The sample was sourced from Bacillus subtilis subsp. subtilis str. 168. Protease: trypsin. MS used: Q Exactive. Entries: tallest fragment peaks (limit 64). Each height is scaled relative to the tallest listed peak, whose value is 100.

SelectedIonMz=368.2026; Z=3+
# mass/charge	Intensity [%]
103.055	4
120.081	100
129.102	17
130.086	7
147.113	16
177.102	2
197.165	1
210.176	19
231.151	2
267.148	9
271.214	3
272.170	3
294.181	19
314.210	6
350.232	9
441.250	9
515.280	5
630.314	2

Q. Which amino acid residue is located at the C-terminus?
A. Lysine, written K.

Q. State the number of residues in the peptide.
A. Its length is 9 residues.

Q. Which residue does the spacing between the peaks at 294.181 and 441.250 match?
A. Difference 147.069, in line with phenylalanine (F) (residue mass 147.068).

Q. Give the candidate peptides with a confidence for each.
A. KIDTGFFFK
Chance of being right: 99%
Lower-ranked matches: none close

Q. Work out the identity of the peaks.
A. 120.081 -> immonium F; 294.181 -> y2; 129.102 -> y1-H2O; 147.113 -> y1; 441.250 -> y3; 130.086 -> y1-NH3; 515.280 -> b5

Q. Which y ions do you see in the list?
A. y1, y2 and y3.

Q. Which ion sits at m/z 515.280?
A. m/z 515.280 is b5: the first 5 residues (KIDTG), charge 1+.